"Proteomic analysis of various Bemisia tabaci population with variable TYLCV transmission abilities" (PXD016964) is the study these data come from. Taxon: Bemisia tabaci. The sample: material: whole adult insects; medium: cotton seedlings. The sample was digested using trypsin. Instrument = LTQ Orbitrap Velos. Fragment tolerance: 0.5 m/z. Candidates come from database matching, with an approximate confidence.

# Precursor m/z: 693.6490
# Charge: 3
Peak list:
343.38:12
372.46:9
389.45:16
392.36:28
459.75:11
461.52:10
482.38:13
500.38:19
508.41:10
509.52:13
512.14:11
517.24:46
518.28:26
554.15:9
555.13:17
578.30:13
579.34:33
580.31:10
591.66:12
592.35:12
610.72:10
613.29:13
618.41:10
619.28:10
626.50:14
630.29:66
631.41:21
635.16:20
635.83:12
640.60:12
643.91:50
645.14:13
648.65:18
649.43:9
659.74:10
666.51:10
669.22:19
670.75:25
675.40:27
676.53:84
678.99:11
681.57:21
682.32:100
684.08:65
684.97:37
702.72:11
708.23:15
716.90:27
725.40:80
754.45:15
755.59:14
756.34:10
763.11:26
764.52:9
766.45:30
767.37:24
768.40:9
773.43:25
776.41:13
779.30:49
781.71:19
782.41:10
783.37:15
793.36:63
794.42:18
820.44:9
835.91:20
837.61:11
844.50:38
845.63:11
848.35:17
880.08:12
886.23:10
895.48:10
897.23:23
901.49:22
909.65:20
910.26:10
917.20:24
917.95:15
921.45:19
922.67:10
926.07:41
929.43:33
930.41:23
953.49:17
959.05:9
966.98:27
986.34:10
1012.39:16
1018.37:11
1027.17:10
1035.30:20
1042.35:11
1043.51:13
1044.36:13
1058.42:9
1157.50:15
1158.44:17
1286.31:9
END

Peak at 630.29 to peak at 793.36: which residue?
That is a gap of 163.07, so it matches tyrosine (Y) (residue mass 163.06).

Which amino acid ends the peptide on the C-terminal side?
Lysine, K.

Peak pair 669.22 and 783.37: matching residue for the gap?
Gap of 114.15 observed, consistent with residue mass 114.04 for asparagine (N).

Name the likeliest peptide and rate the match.
NNYYNNNFNQYLQQNK (confidence 0.99)

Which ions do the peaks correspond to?
517.24 y4+, 555.13 b4+, 591.66 y9++, 630.29 y5+, 631.41 y5+ 13C, 643.91 b10++, 669.22 b5+, 725.40 b11++, 763.11 y12++, 783.37 b6+, 793.36 y6+, 794.42 y6+ 13C, 844.50 y13++, 897.23 b7+, 921.45 y7+, 926.07 y14++, 966.98 b15++, 1044.36 b8+, 1158.44 b9+

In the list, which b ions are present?
b4, b5, b6, b7, b8, b9, b10, b11 and b15.

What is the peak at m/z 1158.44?
That's b9+ at m/z 1158.44, in other words the first 9 residues (NNYYNNNFN), charge 1+.

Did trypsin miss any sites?
Zero.

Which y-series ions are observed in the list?
y4, y5, y6, y7, y9, y12, y13 and y14.